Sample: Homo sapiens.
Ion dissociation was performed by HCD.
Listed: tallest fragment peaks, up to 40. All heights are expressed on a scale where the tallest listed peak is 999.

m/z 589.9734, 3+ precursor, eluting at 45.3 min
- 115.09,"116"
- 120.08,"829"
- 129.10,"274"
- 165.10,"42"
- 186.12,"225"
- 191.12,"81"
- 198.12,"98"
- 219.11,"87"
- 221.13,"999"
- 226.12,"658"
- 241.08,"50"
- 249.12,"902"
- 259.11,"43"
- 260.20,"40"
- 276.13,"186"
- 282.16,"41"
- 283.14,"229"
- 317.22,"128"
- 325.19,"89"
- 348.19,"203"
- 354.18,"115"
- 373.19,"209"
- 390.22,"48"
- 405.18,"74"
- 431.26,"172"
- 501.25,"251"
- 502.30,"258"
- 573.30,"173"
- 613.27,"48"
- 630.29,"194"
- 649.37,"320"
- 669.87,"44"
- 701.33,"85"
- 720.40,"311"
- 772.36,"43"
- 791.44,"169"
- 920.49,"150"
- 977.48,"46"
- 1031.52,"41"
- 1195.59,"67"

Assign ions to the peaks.
260.20 -> y2 | 317.22 -> y3 | 431.26 -> y4 | 502.30 -> y5 | 649.37 -> y6 | 325.19 -> y6^2 | 720.40 -> y7 | 791.44 -> y8 | 920.49 -> y9 | 249.12 -> b2 | 348.19 -> b3 | 573.30 -> b5 | 977.48 -> b8 | 1031.52 -> y10-NH3 | 221.13 -> a2 | 186.12 -> GK internal | 191.12 -> AF-CO internal | 198.12 -> PQ-CO internal | 219.11 -> AF internal | 226.12 -> PQ internal | 276.13 -> QF internal | 373.19 -> PQF internal | 405.18 -> FQE internal | 501.25 -> PQFQ internal | 630.29 -> PQFQE internal | 701.33 -> PQFQEA internal | 120.08 -> immonium F

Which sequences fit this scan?
TFVPQFQEAAFANGKL (prob. 0.99)

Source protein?
BRISC and BRCA1-A complex member 2 (BABAM2, Q9NXR7), residues 368 to 383.

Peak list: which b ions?
b2, b3, b5 and b8.